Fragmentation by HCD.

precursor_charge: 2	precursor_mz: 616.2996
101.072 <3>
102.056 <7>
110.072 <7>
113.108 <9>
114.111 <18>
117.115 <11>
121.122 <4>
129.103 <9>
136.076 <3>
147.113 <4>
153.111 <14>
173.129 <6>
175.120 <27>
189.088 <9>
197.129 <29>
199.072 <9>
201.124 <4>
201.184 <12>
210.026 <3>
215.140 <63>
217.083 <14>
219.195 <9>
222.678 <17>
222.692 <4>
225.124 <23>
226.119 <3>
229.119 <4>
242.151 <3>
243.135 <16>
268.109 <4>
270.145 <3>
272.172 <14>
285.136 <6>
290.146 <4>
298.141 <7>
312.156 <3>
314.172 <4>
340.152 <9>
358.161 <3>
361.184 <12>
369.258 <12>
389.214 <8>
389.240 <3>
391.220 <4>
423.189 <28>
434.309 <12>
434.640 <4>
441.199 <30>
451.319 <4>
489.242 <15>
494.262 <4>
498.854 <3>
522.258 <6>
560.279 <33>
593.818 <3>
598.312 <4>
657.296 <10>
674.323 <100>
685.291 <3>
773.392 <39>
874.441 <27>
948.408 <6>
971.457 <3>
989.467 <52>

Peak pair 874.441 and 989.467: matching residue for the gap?
Taking the difference yields 115.026, in agreement with aspartate (D), residue mass 115.027.

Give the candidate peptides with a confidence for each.
  ELDTVNAQADR [near certain]

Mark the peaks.
imm(Q) = 101.072; a(1) = 102.056; int TV-CO = 173.129; y(1) = 175.120; int DT-CO = 189.088; int DT-H2O = 199.072; int TV = 201.124; a(2) = 215.140; int DT = 217.083; b(2)-H2O = 225.124; int LD = 229.119; b(2) = 243.135; y(2) = 290.146; b(3)-H2O = 340.152; b(3) = 358.161; y(3) = 361.184; b(4)-H2O = 441.199; y(4) = 489.242; y(5) = 560.279; y(6)-NH3 = 657.296; y(6) = 674.323; y(7) = 773.392; y(8) = 874.441; y(9)-H2O = 971.457; y(9) = 989.467

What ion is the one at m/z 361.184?
m/z 361.184 = y(3); the last 3 residues (ADR), charge 1+.